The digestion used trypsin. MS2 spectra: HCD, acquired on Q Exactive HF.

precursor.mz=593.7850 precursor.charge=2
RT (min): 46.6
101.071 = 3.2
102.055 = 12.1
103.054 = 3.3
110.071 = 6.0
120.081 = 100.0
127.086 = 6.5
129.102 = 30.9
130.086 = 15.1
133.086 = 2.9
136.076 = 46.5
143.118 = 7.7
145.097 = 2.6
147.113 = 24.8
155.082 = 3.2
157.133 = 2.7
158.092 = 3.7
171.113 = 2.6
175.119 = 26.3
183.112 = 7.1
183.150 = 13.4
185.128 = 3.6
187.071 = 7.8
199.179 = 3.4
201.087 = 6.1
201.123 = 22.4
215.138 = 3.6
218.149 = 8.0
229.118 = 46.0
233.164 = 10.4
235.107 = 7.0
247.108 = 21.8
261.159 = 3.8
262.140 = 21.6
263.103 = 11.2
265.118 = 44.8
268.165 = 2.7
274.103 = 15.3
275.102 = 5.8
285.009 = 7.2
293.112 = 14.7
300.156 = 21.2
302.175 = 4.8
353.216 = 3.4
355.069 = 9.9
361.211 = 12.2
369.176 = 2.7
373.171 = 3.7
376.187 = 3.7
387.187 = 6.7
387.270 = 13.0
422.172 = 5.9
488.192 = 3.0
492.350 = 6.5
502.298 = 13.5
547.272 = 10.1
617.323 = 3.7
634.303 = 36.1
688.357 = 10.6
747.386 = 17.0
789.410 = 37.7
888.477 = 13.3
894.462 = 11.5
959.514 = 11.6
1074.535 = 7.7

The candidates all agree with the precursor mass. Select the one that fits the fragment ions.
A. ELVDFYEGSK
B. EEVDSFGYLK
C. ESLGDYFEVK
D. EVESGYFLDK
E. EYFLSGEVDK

The answer is E. Per candidate, the matched b and y ions number 1 for A, 1 for B, 2 for C, 3 for D and 8 for E.

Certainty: 0.99
Peak annotations: 120.08 = imm(F) | 136.08 = imm(Y) | 265.12 = a2 | 634.30 = y6 | 129.10 = y1-18 | 147.11 = y1 | 201.12 = int(LS) | 262.14 = y2 | 747.39 = y7 | 274.10 = int(SGE) | 130.09 = y1-17 | 293.11 = b2 | 361.21 = y3 | 102.06 = a1 | 894.46 = y8 | 233.16 = int(FL-28) | 547.27 = y5 | 187.07 = int(GE) | 183.11 = int(LS-18) | 387.19 = int(LSGE) | 422.17 = b3-18 | 275.10 = b2-18 | 261.16 = int(FL) | 373.17 = int(SGEV)
Looks chimeric with: IDAVTADDLVR, 2+, precursor 594.32. Ions: 175.12 = y1 | 229.12 = b2 | 300.16 = b3 | 387.27 = y3 | 502.30 = y4 | 617.32 = y5 | 688.36 = y6 | 789.41 = y7 | 888.48 = y8 | 959.51 = y9 | 1074.54 = y10